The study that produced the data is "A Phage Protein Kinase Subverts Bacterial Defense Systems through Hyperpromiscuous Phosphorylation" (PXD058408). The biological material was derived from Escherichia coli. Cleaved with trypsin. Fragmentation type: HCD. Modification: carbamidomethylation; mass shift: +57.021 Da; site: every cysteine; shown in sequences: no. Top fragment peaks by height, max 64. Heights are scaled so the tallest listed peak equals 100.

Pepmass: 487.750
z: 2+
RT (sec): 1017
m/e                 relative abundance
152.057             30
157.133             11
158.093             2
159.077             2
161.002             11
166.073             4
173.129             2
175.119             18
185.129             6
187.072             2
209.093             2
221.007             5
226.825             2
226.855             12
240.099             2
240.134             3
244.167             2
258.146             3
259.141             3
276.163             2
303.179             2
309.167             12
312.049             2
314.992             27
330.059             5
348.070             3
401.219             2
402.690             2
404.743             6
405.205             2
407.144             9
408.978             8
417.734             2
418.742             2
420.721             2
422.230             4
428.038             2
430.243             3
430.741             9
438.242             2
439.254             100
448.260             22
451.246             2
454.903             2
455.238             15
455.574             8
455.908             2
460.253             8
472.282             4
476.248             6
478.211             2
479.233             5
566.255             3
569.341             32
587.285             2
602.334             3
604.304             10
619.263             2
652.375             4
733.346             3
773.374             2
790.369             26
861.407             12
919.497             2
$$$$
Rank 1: LAGEQATER
Confidence: almost certain, 99%
PTMs: none
Theoretical neutral mass: 973.4829 Da
Bonds covered: 7 of 8
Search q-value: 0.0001
Protein: Fumarate reductase flavoprotein subunit (frdA, P00363)
Measured neutral mass: 973.485 Da
Ion assignments:
790.369  y7
175.119  y1
861.407  y8
157.133  a2
604.304  y5
185.129  b2
476.248  y4
479.233  parent-NH3++
733.346  y6
587.285  y5-NH3
158.093  y1-NH3
405.205  y3